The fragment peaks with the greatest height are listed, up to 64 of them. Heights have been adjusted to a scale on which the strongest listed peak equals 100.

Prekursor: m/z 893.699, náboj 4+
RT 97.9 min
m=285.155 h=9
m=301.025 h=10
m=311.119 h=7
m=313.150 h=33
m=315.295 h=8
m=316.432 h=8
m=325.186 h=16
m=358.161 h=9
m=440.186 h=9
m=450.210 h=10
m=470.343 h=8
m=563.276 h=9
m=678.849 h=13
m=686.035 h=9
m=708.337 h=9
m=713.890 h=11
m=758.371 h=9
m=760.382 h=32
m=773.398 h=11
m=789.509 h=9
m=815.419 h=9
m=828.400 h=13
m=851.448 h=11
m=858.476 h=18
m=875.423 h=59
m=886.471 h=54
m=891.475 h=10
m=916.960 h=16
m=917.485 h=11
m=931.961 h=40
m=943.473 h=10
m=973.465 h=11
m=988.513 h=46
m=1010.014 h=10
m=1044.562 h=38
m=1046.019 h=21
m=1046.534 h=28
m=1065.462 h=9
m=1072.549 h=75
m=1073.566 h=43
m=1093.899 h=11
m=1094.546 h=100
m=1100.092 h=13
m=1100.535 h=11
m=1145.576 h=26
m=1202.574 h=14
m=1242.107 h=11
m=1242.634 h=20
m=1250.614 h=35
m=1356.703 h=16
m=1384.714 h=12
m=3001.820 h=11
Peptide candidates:
1) EYLRPNLWPNTPDILTEYLQHGGRPAFMSR (probable, 90%)
Formula: C162H243N45O45S | Monoisotopic mass: 3570.7830 Da | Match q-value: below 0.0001 | Protein match: Alpha-1,4-glucan:maltose-1-phosphate maltosyltransferase (glgE, A0A0K2GI06) | Location: 457-486 | Protein's organism: Nitrospira moscoviensis | Measured neutral mass: 3570.767 Da | Residues whose order the peaks leave open: E1-Y2, L3-N6, P9-T11, T16-E17, L19-R24, P25-R30
Marked peaks: 1094.546 [y19++], 1072.549 [b8+], 875.423 [y15++], 886.471 [b7+], 988.513 [y17++], 931.961 [y16++], 1044.562 [a8+], 1250.614 [y22++], 313.150 [int. PNT], 760.382 [y13++], 1046.019 [y18++], 858.476 [a7+], 325.186 [int. PNL], 1356.703 [y12+], 678.849 [y12++], 1384.714 [b11+], 1093.899 [y28+++], 1242.107 [y22-NH3++], 773.398 [b6+], 708.337 [y6+]

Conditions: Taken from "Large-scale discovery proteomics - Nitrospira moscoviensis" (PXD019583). The biological material was derived from Nitrospira moscoviensis. Sample conditions: run type: fraction series; strain: M-1; genome: NZ_CP011801.1; material: cells; medium: NOB mineral salts medium with nitrite; setting: membrane bioreactor, steady state; extract: soluble protein fraction, high pH reversed-phase fractionated; fraction: high pH fraction 8. The proteins were cleaved with trypsin. Analysis was carried out on Q Exactive.